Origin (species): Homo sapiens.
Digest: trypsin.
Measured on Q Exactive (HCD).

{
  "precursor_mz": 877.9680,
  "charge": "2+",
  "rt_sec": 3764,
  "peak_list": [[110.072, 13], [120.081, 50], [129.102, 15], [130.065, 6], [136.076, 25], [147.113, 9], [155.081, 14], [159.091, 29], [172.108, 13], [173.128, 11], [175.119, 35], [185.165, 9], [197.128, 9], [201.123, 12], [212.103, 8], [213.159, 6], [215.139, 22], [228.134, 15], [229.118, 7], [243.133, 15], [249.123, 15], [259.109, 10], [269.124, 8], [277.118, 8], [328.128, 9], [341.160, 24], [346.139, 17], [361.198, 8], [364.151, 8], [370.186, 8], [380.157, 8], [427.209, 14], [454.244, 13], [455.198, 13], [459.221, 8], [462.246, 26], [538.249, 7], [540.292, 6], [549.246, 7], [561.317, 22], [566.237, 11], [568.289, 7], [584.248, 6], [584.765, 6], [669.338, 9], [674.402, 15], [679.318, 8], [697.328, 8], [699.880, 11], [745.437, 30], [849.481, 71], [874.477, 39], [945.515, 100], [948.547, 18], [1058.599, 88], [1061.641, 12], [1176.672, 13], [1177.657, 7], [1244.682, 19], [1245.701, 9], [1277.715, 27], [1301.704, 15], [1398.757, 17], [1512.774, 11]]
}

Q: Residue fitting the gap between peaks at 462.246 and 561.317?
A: The residue matching the gap of 99.071 is valine (V), residue mass 99.068.

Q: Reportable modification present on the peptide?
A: Negative.

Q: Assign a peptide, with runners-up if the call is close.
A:
* LEGGPGWLAEAIVTWR (confidence 99%)

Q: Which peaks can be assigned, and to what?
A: internal GP (155.08) | imm. W (159.09) | internal VT-CO (173.13) | y1 (175.12) | internal IV-CO (185.17) | internal VT (201.12) | internal GGP (212.10) | internal IV (213.16) | a2 (215.14) | b2 (243.13) | internal GGPG (269.12) | internal PGW (341.16) | y2 (361.20) | internal PGWL (454.24) | y3 (462.25) | y4 (561.32) | a7 (669.34) | y5 (674.40) | b7-H2O (679.32) | b7 (697.33) | y12++ (699.88) | y6 (745.44) | y7 (874.48) | y8 (945.52) | y9 (1058.60) | y10 (1244.68) | y11 (1301.70) | y12 (1398.76)

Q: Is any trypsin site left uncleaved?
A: No.

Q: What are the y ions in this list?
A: y1, y2, y3, y4, y5, y6, y7, y8, y9, y10, y11 and y12.

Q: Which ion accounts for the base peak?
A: The signal at m/z 945.515 corresponds to y8, namely the last 8 residues (AEAIVTWR), charge 1+.

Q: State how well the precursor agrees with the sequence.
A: The m/z should be 877.9649 in theory, so the error is +3.6 ppm.